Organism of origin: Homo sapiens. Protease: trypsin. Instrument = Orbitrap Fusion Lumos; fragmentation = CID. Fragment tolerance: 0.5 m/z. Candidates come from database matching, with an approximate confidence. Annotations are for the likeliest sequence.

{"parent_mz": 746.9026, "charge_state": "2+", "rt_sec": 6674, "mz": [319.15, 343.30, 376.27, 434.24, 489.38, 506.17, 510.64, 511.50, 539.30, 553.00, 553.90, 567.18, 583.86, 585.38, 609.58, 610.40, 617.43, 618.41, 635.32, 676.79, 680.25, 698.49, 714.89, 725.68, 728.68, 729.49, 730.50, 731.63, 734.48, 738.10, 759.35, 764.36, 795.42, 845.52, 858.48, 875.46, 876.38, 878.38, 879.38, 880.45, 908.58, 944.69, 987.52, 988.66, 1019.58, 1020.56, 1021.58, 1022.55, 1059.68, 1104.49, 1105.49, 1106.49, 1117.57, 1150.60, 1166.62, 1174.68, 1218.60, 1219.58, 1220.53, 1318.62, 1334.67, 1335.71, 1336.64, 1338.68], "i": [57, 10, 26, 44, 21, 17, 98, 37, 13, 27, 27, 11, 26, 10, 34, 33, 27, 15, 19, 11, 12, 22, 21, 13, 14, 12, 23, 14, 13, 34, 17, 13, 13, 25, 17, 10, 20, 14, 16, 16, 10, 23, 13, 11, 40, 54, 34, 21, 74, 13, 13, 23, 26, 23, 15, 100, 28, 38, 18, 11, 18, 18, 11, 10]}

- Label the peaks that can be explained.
  y3 +SGR = 319.15; y4 +D = 434.24; y7 +FVD = 795.42; y8 +L = 908.58; y9 +N = 1022.55; y10 +Q = 1150.60; b1 +(+229.16)-L = 343.30; b3 +QN = 585.38; b4 +L = 698.49; b5 +F = 845.52; b6 +V = 944.69; b7 +D = 1059.68; b8 +D = 1174.68; b10 +SG = 1318.62; prec-H2O²⁺ = 738.10

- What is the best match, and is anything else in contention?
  {"(+229.16)-LQNLFVDDSGR": "99%"}

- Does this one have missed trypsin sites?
  No.

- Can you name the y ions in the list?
  y3, y4, y7, y8, y9 and y10.